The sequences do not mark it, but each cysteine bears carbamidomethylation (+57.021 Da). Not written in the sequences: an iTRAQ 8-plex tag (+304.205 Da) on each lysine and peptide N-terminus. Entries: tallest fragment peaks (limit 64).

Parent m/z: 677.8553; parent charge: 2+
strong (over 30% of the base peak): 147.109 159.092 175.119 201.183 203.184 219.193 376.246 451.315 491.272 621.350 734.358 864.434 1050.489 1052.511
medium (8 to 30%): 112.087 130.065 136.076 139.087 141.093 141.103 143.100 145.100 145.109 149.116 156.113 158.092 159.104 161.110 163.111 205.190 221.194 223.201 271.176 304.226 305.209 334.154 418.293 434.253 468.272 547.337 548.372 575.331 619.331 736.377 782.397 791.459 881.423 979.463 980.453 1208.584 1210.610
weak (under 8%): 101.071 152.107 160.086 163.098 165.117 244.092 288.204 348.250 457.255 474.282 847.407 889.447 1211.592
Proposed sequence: AN[Deamidated]QDFWIR
How sure: confident, 99%
Error: -1.7 ppm
Explained intensity: 40%
Cleavages seen: 7 of 7
Protein match: Bicarbonate transport system substrate-binding protein (MAE_19990, B0JXJ4)
Protein's organism: Microcystis aeruginosa
Residues whose order the peaks leave open: none
Explained peaks:
y(1) 175.119
y(2) 288.204
y(3) 474.282
y(4) 621.350
y(5) 736.377
y(6) 864.434
y(7) 979.463
b(1) 376.246
b(2) 491.272
b(3) 619.331
b(4) 734.358
b(5) 881.423
y(1)-NH3 158.092
y(2)-NH3 271.176
y(3)-NH3 457.255
y(6)-NH3 847.407
b(6)-NH3 1050.489
a(1) 348.250
immonium Q 101.071
immonium R-NH3 112.087
immonium W 159.092

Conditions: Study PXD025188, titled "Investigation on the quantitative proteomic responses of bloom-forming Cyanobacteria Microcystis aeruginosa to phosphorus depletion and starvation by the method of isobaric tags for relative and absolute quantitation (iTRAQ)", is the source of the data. Organism(s): Microcystis aeruginosa. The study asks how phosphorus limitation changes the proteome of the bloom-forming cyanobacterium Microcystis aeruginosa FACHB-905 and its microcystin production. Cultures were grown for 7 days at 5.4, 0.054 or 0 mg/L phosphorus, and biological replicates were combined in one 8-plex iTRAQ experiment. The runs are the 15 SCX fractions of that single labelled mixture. Sample details: strain: FACHB-905; material: cells; medium: BG-11 with varied phosphorus; time: 7 days; mixed conditions: phosphorus 5.4 mg/L (2 replicates), 0.054 mg/L (3 replicates), 0 mg/L (3 replicates); fraction: SCX fraction 6. The digest was prepared with trypsin. The mass spectrometer used was Q Exactive HF, with HCD as the fragmentation method.